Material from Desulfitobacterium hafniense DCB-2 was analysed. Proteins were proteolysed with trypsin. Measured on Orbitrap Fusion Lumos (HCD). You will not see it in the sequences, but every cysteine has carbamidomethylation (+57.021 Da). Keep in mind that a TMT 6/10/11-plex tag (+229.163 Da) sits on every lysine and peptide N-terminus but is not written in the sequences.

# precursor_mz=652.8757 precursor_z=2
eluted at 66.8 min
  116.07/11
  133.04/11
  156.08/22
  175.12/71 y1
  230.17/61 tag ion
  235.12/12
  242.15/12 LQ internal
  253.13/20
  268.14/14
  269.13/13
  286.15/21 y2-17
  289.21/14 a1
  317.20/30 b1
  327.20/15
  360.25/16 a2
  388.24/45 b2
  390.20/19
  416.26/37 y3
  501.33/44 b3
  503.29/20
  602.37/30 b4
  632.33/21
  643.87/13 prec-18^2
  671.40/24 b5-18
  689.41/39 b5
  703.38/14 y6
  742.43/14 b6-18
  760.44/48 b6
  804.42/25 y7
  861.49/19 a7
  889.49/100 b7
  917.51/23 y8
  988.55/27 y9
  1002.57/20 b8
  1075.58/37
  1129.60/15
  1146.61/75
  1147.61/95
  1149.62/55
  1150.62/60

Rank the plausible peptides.
SALTSAELQR (prob. 99%)

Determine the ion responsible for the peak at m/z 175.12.
Peak at m/z 175.12, assigned y1: the last residue (R), charge 1+.

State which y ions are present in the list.
y1, y3, y6, y7, y8 and y9.